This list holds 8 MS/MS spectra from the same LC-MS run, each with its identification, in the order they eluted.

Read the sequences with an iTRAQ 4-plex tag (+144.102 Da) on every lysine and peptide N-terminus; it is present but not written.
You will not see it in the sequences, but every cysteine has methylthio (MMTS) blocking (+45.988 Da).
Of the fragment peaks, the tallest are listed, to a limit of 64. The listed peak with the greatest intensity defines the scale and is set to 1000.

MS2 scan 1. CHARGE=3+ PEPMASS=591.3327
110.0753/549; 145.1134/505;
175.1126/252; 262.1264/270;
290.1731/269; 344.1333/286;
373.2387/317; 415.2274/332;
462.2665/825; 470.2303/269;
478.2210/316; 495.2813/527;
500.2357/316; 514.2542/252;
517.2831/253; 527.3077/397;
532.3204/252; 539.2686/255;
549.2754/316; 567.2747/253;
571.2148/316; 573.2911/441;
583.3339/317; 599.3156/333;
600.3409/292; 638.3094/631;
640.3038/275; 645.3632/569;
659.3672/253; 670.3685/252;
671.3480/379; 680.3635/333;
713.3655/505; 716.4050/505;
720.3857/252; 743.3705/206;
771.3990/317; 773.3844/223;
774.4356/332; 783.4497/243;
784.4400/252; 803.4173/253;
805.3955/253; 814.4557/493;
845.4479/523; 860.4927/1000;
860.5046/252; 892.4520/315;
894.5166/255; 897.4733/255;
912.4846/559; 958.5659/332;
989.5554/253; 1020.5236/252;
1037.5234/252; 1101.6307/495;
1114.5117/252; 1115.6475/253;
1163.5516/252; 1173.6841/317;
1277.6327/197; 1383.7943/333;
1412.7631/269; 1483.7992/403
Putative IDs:
  ALGKSDELAHSSIR 0.90
Source protein: Cysteine desulfurase IscS (iscS, A0A2W1KIH7)
Location: 358-371
Observed mass: 1770.976 Da
Marked peaks:
373.2387 b5^2+
462.2665 y4
495.2813 b7^2+
514.2542 y9^2+
549.2754 y10-NH3^2+
599.3156 y5
670.3685 y6
783.4497 y7
860.5046 b6
912.4846 y8
989.5554 b7
1173.6841 b9

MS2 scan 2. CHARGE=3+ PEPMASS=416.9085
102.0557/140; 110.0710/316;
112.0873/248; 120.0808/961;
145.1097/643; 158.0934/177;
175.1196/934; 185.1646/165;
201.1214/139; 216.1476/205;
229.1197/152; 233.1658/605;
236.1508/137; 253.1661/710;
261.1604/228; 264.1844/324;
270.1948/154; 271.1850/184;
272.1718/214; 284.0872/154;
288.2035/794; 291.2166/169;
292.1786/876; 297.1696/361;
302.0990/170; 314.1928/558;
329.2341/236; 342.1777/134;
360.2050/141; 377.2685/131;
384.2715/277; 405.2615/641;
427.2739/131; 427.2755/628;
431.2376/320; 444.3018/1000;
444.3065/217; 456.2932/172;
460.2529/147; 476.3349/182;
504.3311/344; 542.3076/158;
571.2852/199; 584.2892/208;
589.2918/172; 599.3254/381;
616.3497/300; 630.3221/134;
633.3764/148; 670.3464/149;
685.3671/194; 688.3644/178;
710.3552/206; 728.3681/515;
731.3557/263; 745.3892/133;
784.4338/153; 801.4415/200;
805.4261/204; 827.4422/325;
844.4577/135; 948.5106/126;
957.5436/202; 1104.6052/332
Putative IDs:
  FLVEGDLRR 0.99
Source protein: Small ribosomal subunit protein uS13 (rpsM, B5EM96)
Location: 63-71
Observed mass: 1247.704 Da
Marked peaks:
102.0557 imm E
112.0873 imm R-NH3
120.0808 imm F
145.1097 whole tag
158.0934 y1-NH3
175.1196 y1
201.1214 int. VE-CO
229.1197 int. VE
264.1844 a1
270.1948 int. LR
284.0872 int. EGD-H2O
292.1786 b1
302.0990 int. EGD
314.1928 y2-NH3
377.2685 a2
405.2615 b2
427.2755 y3-NH3
444.3018 y3
476.3349 a3
504.3311 b3
542.3076 y4-NH3
599.3254 y5-NH3
616.3497 y5
633.3764 b4
728.3681 y6-NH3
745.3892 y6
805.4261 b6
827.4422 y7-NH3
844.4577 y7
957.5436 y8

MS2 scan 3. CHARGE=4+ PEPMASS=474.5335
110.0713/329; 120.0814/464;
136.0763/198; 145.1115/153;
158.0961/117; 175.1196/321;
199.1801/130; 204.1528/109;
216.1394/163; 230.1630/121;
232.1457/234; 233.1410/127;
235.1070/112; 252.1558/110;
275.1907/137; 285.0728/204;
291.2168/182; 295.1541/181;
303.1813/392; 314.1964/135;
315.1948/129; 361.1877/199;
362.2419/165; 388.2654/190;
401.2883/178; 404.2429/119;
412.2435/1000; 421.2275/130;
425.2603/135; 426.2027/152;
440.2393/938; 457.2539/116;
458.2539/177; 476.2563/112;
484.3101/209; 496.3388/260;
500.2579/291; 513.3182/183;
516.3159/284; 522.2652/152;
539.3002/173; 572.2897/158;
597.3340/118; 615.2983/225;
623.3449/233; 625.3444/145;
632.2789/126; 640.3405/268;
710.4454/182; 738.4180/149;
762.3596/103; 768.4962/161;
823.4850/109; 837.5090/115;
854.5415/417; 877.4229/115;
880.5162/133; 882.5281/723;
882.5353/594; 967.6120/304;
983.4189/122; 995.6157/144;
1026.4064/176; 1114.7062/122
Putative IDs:
  IVRPTGNLFLTNIHR 0.99
Observed mass: 1894.105 Da
Marked peaks:
110.0713 imm H
120.0814 imm F
175.1196 y1
295.1541 y2-NH3
425.2603 y3
496.3388 b3-NH3
539.3002 y4
640.3405 y5
768.4962 b6
882.5281 b7
967.6120 a8
995.6157 b8

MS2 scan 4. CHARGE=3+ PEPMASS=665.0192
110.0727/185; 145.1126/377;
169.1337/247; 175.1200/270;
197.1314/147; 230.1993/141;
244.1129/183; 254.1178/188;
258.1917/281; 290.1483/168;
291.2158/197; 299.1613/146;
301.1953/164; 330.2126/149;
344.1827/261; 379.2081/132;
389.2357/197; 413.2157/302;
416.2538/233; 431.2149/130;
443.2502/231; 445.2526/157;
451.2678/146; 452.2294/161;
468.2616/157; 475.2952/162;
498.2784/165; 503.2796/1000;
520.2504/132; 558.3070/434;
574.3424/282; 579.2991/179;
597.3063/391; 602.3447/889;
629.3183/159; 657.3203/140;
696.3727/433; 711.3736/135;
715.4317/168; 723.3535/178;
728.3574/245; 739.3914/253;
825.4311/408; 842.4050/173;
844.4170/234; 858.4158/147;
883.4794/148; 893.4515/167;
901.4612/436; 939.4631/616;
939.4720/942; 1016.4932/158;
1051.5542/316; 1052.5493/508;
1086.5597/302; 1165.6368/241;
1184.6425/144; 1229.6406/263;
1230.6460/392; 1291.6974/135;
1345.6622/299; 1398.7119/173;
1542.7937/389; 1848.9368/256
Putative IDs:
  GIQDFKGTYEDYLR 0.90
Observed mass: 1992.036 Da
Marked peaks:
145.1126 whole tag
175.1200 y1
451.2678 y3
558.3070 b4
844.4170 b12-H2O^2+
858.4158 y6
901.4612 b13-NH3^2+
1016.4932 y8
1542.7937 b11

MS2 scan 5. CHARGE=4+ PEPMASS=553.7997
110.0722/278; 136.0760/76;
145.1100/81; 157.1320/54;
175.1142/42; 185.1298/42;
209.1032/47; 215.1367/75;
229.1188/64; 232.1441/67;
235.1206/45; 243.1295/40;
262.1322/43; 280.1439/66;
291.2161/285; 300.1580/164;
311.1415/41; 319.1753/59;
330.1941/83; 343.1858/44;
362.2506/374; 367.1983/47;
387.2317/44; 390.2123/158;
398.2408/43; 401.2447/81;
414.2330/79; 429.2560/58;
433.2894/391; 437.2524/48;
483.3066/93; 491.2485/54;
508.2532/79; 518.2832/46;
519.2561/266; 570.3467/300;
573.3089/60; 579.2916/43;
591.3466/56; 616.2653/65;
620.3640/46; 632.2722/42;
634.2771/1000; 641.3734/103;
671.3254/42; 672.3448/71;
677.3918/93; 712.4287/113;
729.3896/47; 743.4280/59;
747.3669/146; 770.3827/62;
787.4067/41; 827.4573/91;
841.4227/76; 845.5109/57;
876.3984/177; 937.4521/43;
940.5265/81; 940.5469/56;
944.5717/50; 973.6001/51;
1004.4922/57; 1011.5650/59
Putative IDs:
  LAPGHGPVVVHYAVYAFDR 0.99
Source protein: M61 family peptidase (DN052_15120, A0A2W1JZU6)
Location: 78-96
Observed mass: 2211.170 Da
Marked peaks:
110.0722 imm H
136.0760 imm Y
145.1100 whole tag
330.1941 b6-H2O^2+
437.2524 b8^2+
483.3066 b4
508.2532 y4
620.3640 b5
671.3254 y5
677.3918 b6
770.3827 y6
841.4227 y7
1004.4922 y8

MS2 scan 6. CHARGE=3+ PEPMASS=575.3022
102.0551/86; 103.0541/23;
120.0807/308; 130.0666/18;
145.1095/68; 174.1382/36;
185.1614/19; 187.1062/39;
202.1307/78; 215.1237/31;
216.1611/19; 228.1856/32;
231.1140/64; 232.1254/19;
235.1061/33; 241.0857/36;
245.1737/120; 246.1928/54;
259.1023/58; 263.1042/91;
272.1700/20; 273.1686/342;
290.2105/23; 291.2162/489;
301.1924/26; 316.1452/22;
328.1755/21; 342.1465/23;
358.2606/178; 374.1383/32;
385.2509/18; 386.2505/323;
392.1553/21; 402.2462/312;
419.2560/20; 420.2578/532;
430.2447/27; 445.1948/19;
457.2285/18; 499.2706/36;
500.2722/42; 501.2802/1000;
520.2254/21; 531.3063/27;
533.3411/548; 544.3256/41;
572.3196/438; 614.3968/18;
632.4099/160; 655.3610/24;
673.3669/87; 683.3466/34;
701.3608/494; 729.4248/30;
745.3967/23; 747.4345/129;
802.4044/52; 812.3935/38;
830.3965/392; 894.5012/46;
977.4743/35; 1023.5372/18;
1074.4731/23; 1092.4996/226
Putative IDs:
  GAIDAEEFDVLEK 0.99
Source protein: ATP synthase subunit alpha (atpA, B5ER44)
Location: 120-132
Observed mass: 1722.885 Da
Marked peaks:
102.0551 imm E
120.0807 imm F
145.1095 whole tag
174.1382 a1
202.1307 b1
235.1061 int. FD-CO
245.1737 a2
263.1042 int. FD
273.1686 b2
291.2162 y1
358.2606 a3
386.2505 b3
402.2462 y2-H2O
420.2578 y2
457.2285 int. DVLE
501.2802 b4
533.3411 y3
572.3196 b5
614.3968 y4-H2O
632.4099 y4
673.3669 a6
683.3466 b6-H2O
701.3608 b6
729.4248 y5-H2O
747.4345 y5
802.4044 a7
812.3935 b7-H2O
830.3965 b7
894.5012 y6
977.4743 b8
1023.5372 y7
1074.4731 b9-H2O
1092.4996 b9

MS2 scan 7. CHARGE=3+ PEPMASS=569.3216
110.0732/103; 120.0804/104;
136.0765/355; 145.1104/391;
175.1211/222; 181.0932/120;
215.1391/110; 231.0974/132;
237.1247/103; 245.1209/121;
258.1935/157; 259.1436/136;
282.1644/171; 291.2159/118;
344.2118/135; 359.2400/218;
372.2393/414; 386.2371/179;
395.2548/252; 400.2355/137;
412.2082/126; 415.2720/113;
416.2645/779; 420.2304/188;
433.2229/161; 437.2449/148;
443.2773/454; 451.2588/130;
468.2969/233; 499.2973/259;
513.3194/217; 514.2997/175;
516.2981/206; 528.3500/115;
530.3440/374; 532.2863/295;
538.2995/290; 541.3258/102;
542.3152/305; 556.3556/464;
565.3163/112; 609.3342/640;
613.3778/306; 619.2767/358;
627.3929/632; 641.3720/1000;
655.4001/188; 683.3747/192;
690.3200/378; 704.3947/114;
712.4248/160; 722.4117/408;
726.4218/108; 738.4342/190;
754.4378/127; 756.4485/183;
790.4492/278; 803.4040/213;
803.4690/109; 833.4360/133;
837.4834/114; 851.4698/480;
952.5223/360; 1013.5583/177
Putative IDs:
  LTGPQITELATYVR 0.99
Source protein: Cytochrome C (cycA, Q9KIW6)
Location: 239-252
Observed mass: 1704.943 Da
Marked peaks:
136.0765 imm Y
145.1104 whole tag
175.1211 y1
258.1935 b1
359.2400 b2
416.2645 b3
420.2304 y3-NH3
437.2449 y3
513.3194 b4
538.2995 y4
609.3342 y5
613.3778 a5
641.3720 b5
722.4117 y6
833.4360 y7-H2O
837.4834 b7-H2O
851.4698 y7
952.5223 y8

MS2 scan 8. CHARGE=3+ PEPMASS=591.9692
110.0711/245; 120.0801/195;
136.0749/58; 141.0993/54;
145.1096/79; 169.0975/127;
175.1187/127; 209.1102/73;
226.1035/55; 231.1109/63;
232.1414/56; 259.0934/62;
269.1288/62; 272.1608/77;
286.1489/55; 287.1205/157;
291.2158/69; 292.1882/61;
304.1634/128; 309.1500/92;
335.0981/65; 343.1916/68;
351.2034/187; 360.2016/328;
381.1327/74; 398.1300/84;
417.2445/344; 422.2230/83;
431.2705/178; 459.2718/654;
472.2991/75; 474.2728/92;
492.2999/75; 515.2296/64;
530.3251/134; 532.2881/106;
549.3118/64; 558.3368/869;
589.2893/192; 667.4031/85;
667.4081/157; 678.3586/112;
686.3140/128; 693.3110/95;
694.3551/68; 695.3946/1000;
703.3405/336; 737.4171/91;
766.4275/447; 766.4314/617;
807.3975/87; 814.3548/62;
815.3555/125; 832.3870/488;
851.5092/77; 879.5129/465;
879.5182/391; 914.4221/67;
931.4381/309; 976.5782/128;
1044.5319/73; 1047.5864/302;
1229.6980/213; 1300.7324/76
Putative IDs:
  FISVGDGFEEFQVR 0.90
Observed mass: 1772.886 Da
Marked peaks:
120.0801 imm F
145.1096 whole tag
175.1187 y1
492.2999 b3
532.2881 y4-NH3
549.3118 y4
678.3586 y5
807.3975 y6

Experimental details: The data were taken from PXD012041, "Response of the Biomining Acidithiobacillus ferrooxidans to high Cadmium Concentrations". Sample source (organism): Acidithiobacillus ferrooxidans ATCC 53993. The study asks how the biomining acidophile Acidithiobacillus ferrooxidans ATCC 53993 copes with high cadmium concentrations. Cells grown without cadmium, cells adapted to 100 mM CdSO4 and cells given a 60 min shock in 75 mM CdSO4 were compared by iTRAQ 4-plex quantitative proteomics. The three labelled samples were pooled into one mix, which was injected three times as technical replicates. Conditions of this sample: strain: ATCC 53993; material: cells; itraq mix: control (114), adapted to 100 mM CdSO4 (115), 60 min shock in 75 mM CdSO4 (116). Protein cleavage by trypsin. Recorded on TripleTOF 5600.